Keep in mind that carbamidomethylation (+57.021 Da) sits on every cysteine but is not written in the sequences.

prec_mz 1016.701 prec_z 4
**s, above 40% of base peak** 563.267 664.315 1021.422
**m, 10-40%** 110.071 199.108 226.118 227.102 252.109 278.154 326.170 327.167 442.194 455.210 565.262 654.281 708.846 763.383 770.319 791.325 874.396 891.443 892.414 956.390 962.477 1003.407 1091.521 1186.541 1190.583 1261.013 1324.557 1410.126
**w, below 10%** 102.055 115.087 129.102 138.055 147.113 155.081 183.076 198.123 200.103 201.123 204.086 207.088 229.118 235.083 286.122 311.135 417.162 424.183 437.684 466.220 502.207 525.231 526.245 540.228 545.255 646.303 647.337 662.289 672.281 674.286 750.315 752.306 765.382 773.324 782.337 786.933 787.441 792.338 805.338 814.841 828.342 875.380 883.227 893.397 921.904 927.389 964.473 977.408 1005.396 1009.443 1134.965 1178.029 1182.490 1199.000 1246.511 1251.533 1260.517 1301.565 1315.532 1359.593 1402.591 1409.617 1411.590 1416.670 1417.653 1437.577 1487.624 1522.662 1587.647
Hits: {"HNPPSEETEPQTDTEPNERSEDQPEVEAQVTPGMMK": 0.99}
Modifications: none; Formula: C166H259N47O68S2; Calculated mass: 4062.7695 Da; Explained intensity: 73%; Protein match: Thioredoxin domain-containing protein 3 (NME8, Q8N427); Protein positions: 233-268; Taxon: Homo sapiens; Observed mass: 4062.775 Da; Order taken from the database: H1-N2, P3-E6, T8-E9, P10-Q11, D13-T14, P16-D22, P24-E25, G33-M34
Interpreted peaks: 147.113 y(1), 278.154 y(2), 466.220 y(4), 563.267 y(5), 664.315 y(6), 763.383 y(7), 891.443 y(8), 962.477 y(9), 1091.521 y(10), 1190.583 y(11), 1416.670 y(13), 708.846 y(13)^2, 1186.541 y(21)^2, 1409.617 y(25)^2, 252.109 b(2), 662.289 b(6), 791.325 b(7), 1021.422 b(9), 1246.511 b(11), 674.286 b(12)^2, 782.337 b(14)^2, 1260.517 b(22)^2, 1324.557 b(23)^2, 1437.577 b(25)^2, 129.102 y(1)-18, 646.303 y(6)-18, 1178.029 y(21)-17^2, 235.083 b(2)-17, 773.324 b(7)-18, 437.684 b(8)-18^2, 1003.407 b(9)-18, 502.207 b(9)-18^2, 1251.533 b(22)-18^2, 1315.532 b(23)-18^2, 155.081 int. PG, 198.123 int. PQ-28, 199.108 int. TP, 200.103 int. AQ, 201.123 int. VT, 226.118 int. PQ, 227.102 int. EP, 229.118 int. EV, 286.122 int. PGM, 326.170 int. PEV, 327.167 int. PQT, 417.162 int. PGMM, 442.194 int. PQTD, 455.210 int. PEVE, 540.228 int. PPSEE, 672.281 int. PQTDTE, 102.055 imm E, 110.071 imm H, 1261.013 b(22)^2 isotope, 1410.126 y(25)^2 isotope

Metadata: This one is from Homo sapiens. Recorded for this sample: material: ejaculated spermatozoa. The protease used was trypsin. Tandem mass spectra were obtained by HCD.